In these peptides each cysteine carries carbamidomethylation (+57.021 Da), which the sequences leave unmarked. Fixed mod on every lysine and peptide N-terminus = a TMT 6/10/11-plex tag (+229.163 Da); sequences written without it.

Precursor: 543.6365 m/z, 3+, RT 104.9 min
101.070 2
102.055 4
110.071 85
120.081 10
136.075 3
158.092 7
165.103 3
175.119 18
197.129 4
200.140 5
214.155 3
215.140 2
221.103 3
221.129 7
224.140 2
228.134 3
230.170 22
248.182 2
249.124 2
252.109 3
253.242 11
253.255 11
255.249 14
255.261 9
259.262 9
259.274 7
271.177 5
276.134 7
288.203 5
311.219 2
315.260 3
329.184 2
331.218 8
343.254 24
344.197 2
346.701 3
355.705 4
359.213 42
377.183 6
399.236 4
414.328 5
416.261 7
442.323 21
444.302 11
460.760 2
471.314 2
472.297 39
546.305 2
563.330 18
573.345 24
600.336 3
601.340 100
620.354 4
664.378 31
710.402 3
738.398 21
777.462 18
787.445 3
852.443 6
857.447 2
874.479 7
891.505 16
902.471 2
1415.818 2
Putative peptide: EIEHNLTFQLR, near certain
PTMs: only the fixed ones
Elemental formula: C70[13C]4H118N19[15N]O21
Calculated monoisotopic mass: 1627.8885 Da
Intensity explained: 78%
Cleavages seen: 10 of 10
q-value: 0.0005
Taxon: Mytilus galloprovincialis
Precursor neutral mass: 1627.888 Da
Order not shown by the fragments: none
Labelled peaks: 101.070 = Imm-Q | 102.055 = Imm-E | 110.071 = Imm-H | 120.081 = Imm-F | 158.092 = y1-NH3 | 175.119 = y1 | 197.129 = internal LT-H2O | 200.140 = internal NL-CO | 215.140 = internal LT | 221.129 = internal TF-CO | 228.134 = internal NL | 230.170 = cleaved tag | 249.124 = internal TF | 252.109 = internal HN | 271.177 = y2-NH3 | 276.134 = internal FQ | 288.203 = y2 | 329.184 = internal NLT | 331.218 = a1 | 359.213 = b1 | 377.183 = internal TFQ | 399.236 = y3-NH3 | 416.261 = y3 | 444.302 = a2 | 472.297 = b2 | 546.305 = y4-NH3 | 563.330 = y4 | 573.345 = a3 | 601.340 = b3 | 664.378 = y5 | 710.402 = a4 | 738.398 = b4 | 777.462 = y6 | 852.443 = b5 | 874.479 = y7-NH3 | 891.505 = y7

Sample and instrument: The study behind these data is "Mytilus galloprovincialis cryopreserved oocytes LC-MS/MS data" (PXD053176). Sample species: Mytilus galloprovincialis. Sample conditions: material: oocytes; multiplexed conditions: seawater control, DMSO 1.5 M, ethylene glycol 1.5 M, each cryoprotectant with flash freezing or monitored slow freezing; fraction: 4. Proteins were cut into peptides with trypsin. Instrument for these spectra: LTQ Orbitrap Elite.